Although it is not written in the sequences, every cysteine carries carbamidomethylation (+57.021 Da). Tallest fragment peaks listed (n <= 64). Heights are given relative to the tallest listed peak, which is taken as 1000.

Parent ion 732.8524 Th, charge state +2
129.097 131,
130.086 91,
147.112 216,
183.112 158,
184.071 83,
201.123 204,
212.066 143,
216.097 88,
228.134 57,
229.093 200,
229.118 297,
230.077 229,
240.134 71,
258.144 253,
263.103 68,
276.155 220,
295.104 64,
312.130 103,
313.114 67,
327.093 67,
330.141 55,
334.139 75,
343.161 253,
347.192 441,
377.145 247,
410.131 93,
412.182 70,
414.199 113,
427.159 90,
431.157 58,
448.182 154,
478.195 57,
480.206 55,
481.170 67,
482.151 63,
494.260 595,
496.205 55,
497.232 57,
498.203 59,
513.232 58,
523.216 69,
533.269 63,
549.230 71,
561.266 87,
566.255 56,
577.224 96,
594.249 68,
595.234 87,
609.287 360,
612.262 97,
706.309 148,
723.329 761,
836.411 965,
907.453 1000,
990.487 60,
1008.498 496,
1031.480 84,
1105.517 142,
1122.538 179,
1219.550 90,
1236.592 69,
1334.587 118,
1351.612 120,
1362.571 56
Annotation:
- 147.112: y1 +K
- 276.155: y2 +E
- 347.192: y3 +A
- 494.260: y4 +F
- 609.287: y5 +D
- 723.329: y6 +N
- 836.411: y7 +L
- 907.453: y8 +A
- 1008.498: y9 +T
- 1122.538: y10 +N
- 1236.592: y11 +N
- 1351.612: y12 +D
- 229.118: b2 +LD
- 343.161: b3 +N
- 130.086: y1-17
- 258.144: y2-18
- 706.309: y6-17
- 990.487: y9-18
- 1105.517: y10-17
- 1219.550: y11-17
- 1334.587: y12-17
- 612.262: b6-17
- 201.123: a2
- 216.097: int NT
- 228.134: int LN
- 229.093: int NN
- 230.077: int DN
- 263.103: int DF
- 312.130: int NNT-18
- 330.141: int NNT
- 334.139: int DFA
- 377.145: int NDF
- 414.199: int ALND
- 448.182: int NDFA
Matches:
1) LDNNTALNDFAEK (confidence 99%)
Chemical formula: C62H97N17O24; Share of listed intensity explained: 79%; Cleavages seen: 12 of 12; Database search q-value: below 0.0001; Stretches of unproven order: none

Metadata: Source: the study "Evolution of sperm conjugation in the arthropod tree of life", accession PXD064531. Recorded for this sample: organism: Cuerna striata; material: spermatostyles (pooled from several males); extract: SDS-PAGE gel slice, in-gel tryptic digest; fraction: gel slice 4. Proteins were digested with trypsin. Tandem mass spectra were obtained on Orbitrap Fusion Lumos.